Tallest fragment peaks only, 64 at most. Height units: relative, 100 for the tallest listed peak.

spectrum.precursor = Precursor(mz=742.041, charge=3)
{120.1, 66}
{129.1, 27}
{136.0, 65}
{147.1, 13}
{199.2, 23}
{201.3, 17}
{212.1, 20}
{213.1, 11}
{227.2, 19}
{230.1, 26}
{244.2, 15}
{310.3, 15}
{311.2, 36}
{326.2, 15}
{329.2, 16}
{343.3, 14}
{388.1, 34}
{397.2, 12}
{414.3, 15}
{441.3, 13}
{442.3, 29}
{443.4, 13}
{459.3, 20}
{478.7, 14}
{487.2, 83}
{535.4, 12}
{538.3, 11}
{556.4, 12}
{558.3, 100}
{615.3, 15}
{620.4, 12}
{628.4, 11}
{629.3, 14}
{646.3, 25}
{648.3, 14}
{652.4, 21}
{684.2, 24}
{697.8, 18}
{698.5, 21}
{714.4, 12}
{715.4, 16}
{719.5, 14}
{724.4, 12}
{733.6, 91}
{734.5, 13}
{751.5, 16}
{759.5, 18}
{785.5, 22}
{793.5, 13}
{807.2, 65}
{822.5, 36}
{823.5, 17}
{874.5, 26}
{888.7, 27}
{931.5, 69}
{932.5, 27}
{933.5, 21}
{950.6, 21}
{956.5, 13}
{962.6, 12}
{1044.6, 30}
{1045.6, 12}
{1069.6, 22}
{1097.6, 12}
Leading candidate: (cam)-ATVLLDDINDFQAVNEVYK
Estimated probability: 80%
Next best: none
Peak annotations: 120.1 -> imm. F, 129.1 -> b1, 136.0 -> imm. Y, 147.1 -> y1, 230.1 -> b2, 310.3 -> y2, 311.2 -> b3-H2O, 329.2 -> b3, 414.3 -> a4, 442.3 -> b4, 538.3 -> y4, 652.4 -> y5, 751.5 -> y6, 785.5 -> b7, 822.5 -> y7, 823.5 -> y7 isotope, 950.6 -> y8, 1097.6 -> y9

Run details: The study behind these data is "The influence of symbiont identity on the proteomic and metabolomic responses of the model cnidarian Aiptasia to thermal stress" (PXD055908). Sample: Exaiptasia diaphana. Experimental condition: material: host tissue fraction (symbionts removed). The peptides result from digestion with trypsin. Fragmentation by HCD; spectra measured on Orbitrap Fusion Lumos. Expect fragment mass errors of up to 0.5 m/z.